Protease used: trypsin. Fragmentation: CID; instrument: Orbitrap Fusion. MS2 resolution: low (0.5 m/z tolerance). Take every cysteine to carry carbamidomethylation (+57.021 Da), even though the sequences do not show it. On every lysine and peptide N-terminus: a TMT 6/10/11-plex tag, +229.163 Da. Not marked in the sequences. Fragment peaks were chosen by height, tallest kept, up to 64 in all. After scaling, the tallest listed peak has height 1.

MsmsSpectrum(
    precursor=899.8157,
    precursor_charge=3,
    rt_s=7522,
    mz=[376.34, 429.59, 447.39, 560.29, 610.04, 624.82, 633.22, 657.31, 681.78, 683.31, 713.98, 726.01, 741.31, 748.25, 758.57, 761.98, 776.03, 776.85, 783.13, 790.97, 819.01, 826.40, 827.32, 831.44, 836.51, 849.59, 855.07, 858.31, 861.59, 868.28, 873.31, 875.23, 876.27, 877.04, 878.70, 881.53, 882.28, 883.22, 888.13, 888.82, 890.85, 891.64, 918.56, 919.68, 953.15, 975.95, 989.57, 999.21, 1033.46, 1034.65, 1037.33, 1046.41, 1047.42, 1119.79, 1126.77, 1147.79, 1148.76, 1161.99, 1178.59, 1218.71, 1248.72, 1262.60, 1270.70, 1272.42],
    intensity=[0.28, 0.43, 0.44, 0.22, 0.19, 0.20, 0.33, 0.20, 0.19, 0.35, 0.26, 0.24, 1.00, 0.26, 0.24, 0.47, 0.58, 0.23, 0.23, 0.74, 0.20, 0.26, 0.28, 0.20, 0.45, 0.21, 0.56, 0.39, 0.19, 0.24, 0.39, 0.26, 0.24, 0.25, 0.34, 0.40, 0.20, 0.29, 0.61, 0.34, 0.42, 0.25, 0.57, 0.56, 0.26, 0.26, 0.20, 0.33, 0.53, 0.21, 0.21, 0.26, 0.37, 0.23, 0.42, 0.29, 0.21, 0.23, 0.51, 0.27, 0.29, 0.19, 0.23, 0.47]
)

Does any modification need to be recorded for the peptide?
No reportable modification.

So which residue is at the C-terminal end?
K = lysine.

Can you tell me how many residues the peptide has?
It contains 20 residues.

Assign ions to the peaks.
* 376.34 = y1 +K
* 447.39 = y2 +A
* 633.22 = y3 +W
* 861.59 = y5 +NN
* 918.56 = y6 +G
* 989.57 = y7 +A
* 1046.41 = y8 +G
* 1147.79 = y9 +T
* 1178.59 = y19^2
* 858.31 = b5
* 560.29 = b7^2 +NF
* 1218.71 = b8 +V
* 610.04 = b8^2
* 683.31 = b9^2 +F
* 776.03 = b11^2 +GQ
* 826.40 = b12^2 +T
* 855.07 = b13^2 +G
* 890.85 = b14^2 +A
* 975.95 = b16^2 +GN
* 1033.46 = b17^2 +N
* 1161.99 = b19^2 +WA
* 1148.76 = y9 13C

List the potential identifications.
IFRPDNFVFGQTGAGNNWAK
Reliability: secure
Alternatives: none